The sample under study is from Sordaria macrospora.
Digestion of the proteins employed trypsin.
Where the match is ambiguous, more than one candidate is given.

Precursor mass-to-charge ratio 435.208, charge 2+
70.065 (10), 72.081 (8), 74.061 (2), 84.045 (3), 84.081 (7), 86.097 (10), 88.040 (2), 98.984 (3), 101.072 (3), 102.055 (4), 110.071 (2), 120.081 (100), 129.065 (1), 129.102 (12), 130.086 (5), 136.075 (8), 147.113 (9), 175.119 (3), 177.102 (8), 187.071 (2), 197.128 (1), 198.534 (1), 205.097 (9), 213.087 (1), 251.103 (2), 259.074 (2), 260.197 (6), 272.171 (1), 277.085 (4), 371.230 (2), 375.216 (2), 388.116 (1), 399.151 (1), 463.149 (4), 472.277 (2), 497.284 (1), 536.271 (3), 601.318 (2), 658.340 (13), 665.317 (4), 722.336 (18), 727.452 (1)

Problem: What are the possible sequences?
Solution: FGEM[Oxidation]EIK
How sure: secure

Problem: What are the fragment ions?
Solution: imm(E-H2O) 84.05 | imm(K-NH3) 84.08 | imm(L/I) 86.10 | imm(E) 102.06 | imm(F) 120.08 | y1-H2O 129.10 | y1-NH3 130.09 | y1 147.11 | a2 177.10 | GE internal 187.07 | b2 205.10 | EM[Oxidation]-H2O internal 259.07 | y2 260.20 | EM[Oxidation] internal 277.09 | y3-H2O 371.23 | GEM[Oxidation]E internal 463.15 | y4-CH4SO 472.28 | y4 536.27 | y5-CH4SO 601.32 | y6-CH4SO 658.34 | y5 665.32 | y6 722.34

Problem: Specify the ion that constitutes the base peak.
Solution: The ion at m/z 120.081 is imm(F), corresponding to the immonium ion of phenylalanine.

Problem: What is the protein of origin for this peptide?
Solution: Ubiquitin thioesterase OTU (SMACR_03531, A0A8S9A5C9), residues 310 to 316.